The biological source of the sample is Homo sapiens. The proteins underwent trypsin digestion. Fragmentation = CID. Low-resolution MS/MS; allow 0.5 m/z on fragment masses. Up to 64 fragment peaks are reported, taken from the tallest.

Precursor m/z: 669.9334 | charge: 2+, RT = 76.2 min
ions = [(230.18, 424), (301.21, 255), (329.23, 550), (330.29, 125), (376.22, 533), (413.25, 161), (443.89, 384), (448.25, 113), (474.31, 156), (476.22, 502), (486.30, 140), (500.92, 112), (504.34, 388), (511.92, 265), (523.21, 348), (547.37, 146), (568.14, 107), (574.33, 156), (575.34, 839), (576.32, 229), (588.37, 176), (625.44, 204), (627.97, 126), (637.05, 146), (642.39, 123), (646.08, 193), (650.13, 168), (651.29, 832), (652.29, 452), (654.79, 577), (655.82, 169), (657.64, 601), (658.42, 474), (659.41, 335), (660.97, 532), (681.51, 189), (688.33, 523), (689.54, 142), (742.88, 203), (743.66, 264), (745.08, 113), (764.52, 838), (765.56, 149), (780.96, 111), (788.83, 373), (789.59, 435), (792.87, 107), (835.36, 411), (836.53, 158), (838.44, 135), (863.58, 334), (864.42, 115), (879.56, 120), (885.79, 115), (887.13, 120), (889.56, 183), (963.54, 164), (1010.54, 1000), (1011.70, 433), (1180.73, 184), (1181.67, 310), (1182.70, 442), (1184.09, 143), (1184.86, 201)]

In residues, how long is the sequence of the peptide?
A total of 7 residues.

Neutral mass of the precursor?
1337.852 Da, the result of (m/z minus 1.00728) times 2.

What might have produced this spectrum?
1) (+229.16)-VFVIFQK(+229.16) [99%]

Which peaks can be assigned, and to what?
301.21 (a1); 329.23 (b1); 376.22 (y1); 448.25 (a2); 476.22 (b2); 486.30 (y2-H2O); 504.34 (y2); 547.37 (a3); 575.34 (b3); 576.32 (b3 13C); 651.29 (y3); 652.29 (y3 13C); 660.97 (p-H2O 2+); 688.33 (b4); 764.52 (y4); 765.56 (y4 13C); 835.36 (b5); 836.53 (b5 13C); 863.58 (y5); 864.42 (y5 13C); 963.54 (b6); 1010.54 (y6); 1011.70 (y6 13C)

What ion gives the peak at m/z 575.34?
m/z 575.34 is identified as b3, representing the first 3 residues (VFV), charge 1+.

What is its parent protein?
Zinc finger CCCH-type antiviral protein 1 (ZC3HAV1, Q7Z2W4), residues 876 to 882.

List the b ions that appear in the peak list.
b1, b2, b3, b4, b5 and b6.

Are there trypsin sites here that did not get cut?
It has none.